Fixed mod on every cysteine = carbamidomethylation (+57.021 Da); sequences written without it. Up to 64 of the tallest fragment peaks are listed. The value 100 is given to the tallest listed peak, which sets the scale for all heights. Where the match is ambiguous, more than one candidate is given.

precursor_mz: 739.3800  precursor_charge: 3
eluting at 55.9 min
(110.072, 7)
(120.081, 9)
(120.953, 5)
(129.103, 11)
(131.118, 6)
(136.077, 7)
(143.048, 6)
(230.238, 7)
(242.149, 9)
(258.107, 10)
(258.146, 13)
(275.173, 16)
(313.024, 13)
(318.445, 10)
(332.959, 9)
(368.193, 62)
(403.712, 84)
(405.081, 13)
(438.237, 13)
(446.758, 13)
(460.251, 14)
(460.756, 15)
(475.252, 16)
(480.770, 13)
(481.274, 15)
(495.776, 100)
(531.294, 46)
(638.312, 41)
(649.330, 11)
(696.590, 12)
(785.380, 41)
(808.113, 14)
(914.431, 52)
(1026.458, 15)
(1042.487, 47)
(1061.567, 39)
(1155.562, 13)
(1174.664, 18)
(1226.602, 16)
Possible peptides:
- TPQLSAHALAALQEFYAEQK [secure]
Mods: none | Explained intensity: 81% | Bonds covered: 11 of 19 | Neutral mass: 2215.118 Da
Labelled peaks: y2 = 275.173 | y4 = 475.252 | y5 = 638.312 | y6 = 785.380 | y7 = 914.431 | y8 = 1042.487 | y9 = 1155.562 | y10 = 1226.602 | y11(2+) = 649.330 | b7(2+) = 368.193 | b8(2+) = 403.712 | b9(2+) = 460.251 | b10(2+) = 495.776 | b11 = 1061.567 | b11(2+) = 531.294 | b12 = 1174.664 | y1-H2O = 129.103 | y2-NH3 = 258.146 | QL internal = 242.149 | QE internal = 258.107 | imm. H = 110.072 | imm. F = 120.081 | imm. Y = 136.077 | b9(2+)+i = 460.756

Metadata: Sample organism: Homo sapiens. Which fragmentation method? HCD.